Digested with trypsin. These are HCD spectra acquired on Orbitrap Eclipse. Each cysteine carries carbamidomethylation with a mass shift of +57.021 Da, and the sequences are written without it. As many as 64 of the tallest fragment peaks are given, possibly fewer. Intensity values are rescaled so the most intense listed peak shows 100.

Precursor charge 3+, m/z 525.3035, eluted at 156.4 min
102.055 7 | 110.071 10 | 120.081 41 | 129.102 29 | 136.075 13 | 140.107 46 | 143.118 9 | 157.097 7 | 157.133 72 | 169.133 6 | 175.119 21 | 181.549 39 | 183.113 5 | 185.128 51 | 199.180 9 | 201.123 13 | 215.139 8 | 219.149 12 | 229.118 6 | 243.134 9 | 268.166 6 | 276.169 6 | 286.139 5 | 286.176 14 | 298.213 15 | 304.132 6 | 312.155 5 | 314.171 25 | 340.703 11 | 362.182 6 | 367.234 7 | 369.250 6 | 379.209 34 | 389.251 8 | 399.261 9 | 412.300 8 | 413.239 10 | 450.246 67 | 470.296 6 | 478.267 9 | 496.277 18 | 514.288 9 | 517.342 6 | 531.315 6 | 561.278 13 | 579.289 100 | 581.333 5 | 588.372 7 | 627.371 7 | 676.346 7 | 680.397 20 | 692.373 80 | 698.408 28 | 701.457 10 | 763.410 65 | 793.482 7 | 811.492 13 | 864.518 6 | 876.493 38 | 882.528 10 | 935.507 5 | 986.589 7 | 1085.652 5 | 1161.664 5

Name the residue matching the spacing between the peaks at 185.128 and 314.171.
Spacing 129.043 -> glutamate (E), residue mass 129.043.

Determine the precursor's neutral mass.
Neutral mass = 3 × (m/z − 1.00728) = 1572.889 Da.

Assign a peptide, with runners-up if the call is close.
ALEVTK(+56.03)LAIEAGFR [very likely]

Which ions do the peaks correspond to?
102.055 E immonium | 120.081 F immonium | 157.133 a2 | 175.119 y1 | 183.113 int(VT-H2O) | 185.128 b2 | 201.123 int(VT) | 215.139 int(LE-CO) | 229.118 int(EV) | 243.134 int(LE) | 286.176 a3 | 298.213 int(K(+56.03)L) | 314.171 b3 | 340.703 b6-H2O^2 | 362.182 y3-NH3 | 369.250 int(K(+56.03)LA) | 379.209 y3 | 399.261 int(TK(+56.03)L) | 413.239 b4 | 450.246 y4 | 470.296 int(TK(+56.03)LA) | 496.277 b5-H2O | 514.288 b5 | 561.278 y5-H2O | 579.289 y5 | 581.333 y10^2 | 680.397 b6-H2O | 692.373 y6 | 698.408 b6 | 763.410 y7 | 793.482 b7-H2O | 811.492 b7 | 864.518 b8-H2O | 876.493 y8 | 882.528 b8 | 1161.664 y10

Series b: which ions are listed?
b2, b3, b4, b5, b6, b7 and b8.

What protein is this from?
Aldo-keto reductase family 1 member C3 (AKR1C3, P42330, Homo sapiens), residues 34 to 47.

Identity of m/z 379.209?
The ion at m/z 379.209 is y3, corresponding to the last 3 residues (GFR), charge 1+.